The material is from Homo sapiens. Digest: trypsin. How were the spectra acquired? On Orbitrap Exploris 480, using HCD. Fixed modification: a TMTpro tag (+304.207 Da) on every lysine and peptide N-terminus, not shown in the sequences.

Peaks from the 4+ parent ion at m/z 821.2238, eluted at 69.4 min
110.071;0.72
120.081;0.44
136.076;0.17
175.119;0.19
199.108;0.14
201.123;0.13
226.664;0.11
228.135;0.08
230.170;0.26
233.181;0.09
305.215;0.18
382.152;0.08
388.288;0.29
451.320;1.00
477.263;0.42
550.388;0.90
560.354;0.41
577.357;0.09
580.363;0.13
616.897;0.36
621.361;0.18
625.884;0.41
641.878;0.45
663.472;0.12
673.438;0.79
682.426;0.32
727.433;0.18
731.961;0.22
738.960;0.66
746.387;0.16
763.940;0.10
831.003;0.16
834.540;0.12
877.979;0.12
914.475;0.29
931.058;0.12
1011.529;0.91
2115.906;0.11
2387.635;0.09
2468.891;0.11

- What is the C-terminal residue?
  K, that is, lysine.

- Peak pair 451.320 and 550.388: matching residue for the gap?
  Gap 99.068: valine (V), residue mass 99.068.

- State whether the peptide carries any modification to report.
  None.

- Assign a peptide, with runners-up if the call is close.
  GDPIKILMPSLSPTMEEGNIVK
Chance of being right: 0.99

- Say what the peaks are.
  451.320 -> y1; 550.388 -> y2; 663.472 -> y3; 834.540 -> y5; 477.263 -> b2; 560.354 -> b5(2+); 616.897 -> b6(2+); 673.438 -> b7(2+); 738.960 -> b8(2+); 831.003 -> b10(2+); 931.058 -> b12(2+); 746.387 -> y11-NH3(2+); 199.108 -> PT internal; 201.123 -> SL internal; 228.135 -> NI internal; 305.215 -> whole tag

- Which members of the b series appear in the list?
  b2, b5, b6, b7, b8, b10 and b12.

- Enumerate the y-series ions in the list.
  y1, y2, y3 and y5.

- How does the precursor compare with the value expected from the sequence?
  Compared with the calculated m/z (821.2222), the error amounts to +2.0 ppm.